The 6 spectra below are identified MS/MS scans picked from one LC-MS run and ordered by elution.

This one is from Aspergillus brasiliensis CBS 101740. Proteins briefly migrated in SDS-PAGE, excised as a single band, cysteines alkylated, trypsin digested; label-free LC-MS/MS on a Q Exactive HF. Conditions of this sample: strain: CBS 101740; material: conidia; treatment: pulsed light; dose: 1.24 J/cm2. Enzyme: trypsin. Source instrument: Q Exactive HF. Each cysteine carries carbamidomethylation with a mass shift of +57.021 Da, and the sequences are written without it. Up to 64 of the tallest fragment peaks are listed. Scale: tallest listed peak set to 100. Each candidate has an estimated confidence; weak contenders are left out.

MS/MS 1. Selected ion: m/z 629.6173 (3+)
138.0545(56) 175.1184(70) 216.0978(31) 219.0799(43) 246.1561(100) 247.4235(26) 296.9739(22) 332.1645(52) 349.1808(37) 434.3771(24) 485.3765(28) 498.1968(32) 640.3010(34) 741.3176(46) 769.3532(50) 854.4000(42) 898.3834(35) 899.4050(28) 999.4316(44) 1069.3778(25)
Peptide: SQEQSATGVTEEQYSSR
ID confidence: very likely, 90%
Modified residues: none; Mass error: +0.6 ppm; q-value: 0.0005; Observed mass: 1885.830 Da
What each peak is: 175.1184 y1; 999.4316 y8; 349.1808 y3; 898.3834 y7; 640.3010 y5; 216.0978 b2

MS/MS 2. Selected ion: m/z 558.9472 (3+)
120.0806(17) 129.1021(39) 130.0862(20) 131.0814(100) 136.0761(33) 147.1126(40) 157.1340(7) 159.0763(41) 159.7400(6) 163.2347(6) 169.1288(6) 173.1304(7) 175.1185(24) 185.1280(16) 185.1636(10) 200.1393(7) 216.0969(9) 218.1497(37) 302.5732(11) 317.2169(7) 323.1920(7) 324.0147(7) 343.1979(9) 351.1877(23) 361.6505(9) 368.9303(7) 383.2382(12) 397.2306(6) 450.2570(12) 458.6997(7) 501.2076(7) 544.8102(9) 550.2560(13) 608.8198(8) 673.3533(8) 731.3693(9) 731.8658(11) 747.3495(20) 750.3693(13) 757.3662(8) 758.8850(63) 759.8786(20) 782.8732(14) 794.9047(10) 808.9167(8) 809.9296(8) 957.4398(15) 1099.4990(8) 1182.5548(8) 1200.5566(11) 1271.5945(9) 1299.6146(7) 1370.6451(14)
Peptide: SAGNEELREEAATVAK
ID confidence: very likely, 90%
Modified residues: none; Mass error: -1.4 ppm; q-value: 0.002; Observed mass: 1673.820 Da
What each peak is: 131.0814 a2; 758.8850 y14^2; 159.0763 b2; 147.1126 y1; 129.1021 y1-H2O; 218.1497 y2; 130.0862 y1-NH3; 750.3693 y14-NH3^2; 216.0969 b3; 343.1979 int. AATV; 608.8198 y11^2; 673.3533 y12^2; 317.2169 y3; 200.1393 y2-H2O

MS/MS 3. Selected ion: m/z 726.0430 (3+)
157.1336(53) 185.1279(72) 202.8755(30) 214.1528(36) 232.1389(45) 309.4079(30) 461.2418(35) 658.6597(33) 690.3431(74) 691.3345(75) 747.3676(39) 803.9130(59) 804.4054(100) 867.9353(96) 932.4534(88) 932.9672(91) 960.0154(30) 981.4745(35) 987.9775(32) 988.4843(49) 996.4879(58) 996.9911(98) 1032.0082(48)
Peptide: LAQEQLLRDQYQTQTQGR
ID confidence: near certain, 99%
Modified residues: none; Mass error: +1.8 ppm; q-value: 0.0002; Observed mass: 2175.107 Da
What each peak is: 996.9911 y16^2 M+1; 867.9353 y14^2; 932.4534 y15^2; 690.3431 y6; 185.1279 b2; 803.9130 y13^2; 996.4879 y16^2; 157.1336 a2; 988.4843 y16-NH3^2 M+1; 1032.0082 y17^2; 232.1389 y2; 747.3676 y12^2; 461.2418 y4; 981.4745 y8; 987.9775 y16-NH3^2

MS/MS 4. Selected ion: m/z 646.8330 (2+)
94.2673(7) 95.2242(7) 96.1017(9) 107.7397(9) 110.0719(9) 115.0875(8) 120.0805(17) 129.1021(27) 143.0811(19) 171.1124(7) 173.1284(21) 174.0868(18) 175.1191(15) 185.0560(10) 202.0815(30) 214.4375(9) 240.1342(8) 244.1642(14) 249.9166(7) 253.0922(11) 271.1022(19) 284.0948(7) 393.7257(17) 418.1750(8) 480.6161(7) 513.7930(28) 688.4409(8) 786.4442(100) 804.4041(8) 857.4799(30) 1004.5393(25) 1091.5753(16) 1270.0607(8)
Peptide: NSSFAPSNIISR
ID confidence: very likely, 90%
Modified residues: none; Mass error: -0.5 ppm; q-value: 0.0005; Observed mass: 1291.651 Da
What each peak is: 786.4442 y7; 202.0815 b2; 857.4799 y8; 271.1022 b3-H2O; 174.0868 a2; 393.7257 y7^2; 120.0805 F immonium; 1091.5753 y10; 175.1191 y1; 185.0560 b2-NH3; 418.1750 b4-H2O

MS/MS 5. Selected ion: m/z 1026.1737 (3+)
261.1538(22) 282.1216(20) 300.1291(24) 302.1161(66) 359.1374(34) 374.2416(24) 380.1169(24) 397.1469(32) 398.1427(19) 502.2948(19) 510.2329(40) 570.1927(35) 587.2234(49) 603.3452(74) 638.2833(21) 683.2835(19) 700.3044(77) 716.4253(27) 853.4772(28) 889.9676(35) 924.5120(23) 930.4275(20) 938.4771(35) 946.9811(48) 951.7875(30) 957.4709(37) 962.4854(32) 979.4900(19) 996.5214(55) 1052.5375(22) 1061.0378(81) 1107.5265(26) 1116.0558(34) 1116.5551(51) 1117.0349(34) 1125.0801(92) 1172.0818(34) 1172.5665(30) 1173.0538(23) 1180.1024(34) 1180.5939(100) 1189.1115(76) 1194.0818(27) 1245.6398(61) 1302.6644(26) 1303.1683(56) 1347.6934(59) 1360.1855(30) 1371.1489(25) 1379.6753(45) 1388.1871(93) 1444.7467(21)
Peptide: [Acetyl]-MQGNNLQQEVNFQRPYYAHLTQLNK
ID confidence: near certain, 99%
Modified residues: acetylation on the N-terminus; Mass error: +0.3 ppm; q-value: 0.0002; Observed mass: 3075.499 Da
What each peak is: 1180.5939 y19-NH3^2; 1388.1871 y23^2; 1125.0801 y18^2; 1061.0378 y17^2; 700.3044 b6; 1189.1115 y19^2; 603.3452 y5; 302.1161 b2; 1245.6398 y20^2; 1347.6934 y11; 1303.1683 y21^2 M+1; 996.5214 y16^2; 1116.5551 y18-NH3^2; 587.2234 b5; 946.9811 y15^2; 1379.6753 y23-NH3^2; 938.4771 y15-NH3^2; 570.1927 b5-NH3; 889.9676 y14^2; 359.1374 b3; 1180.1024 y19-H2O^2; 1116.0558 y18-H2O^2; 853.4772 y7; 716.4253 y6; 1302.6644 y21^2; 374.2416 y3; 300.1291 int. QGN; 924.5120 y8; 261.1538 y2; 1052.5375 y17-NH3^2; 502.2948 y4; 683.2835 b6-NH3

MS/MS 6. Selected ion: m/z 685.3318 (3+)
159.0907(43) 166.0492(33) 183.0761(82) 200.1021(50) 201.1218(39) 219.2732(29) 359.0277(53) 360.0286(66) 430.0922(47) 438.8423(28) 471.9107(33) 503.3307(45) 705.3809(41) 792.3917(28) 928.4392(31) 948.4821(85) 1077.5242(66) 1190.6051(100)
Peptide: AQDSFDTVIEGWSDSRLK
ID confidence: very likely, 90%
Modified residues: none; Mass error: -0.8 ppm; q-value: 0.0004; Observed mass: 2052.974 Da
What each peak is: 1190.6051 y10; 948.4821 y8; 183.0761 b2-NH3; 1077.5242 y9; 200.1021 b2; 503.3307 y4; 159.0907 W immonium; 705.3809 y6; 201.1218 int. TV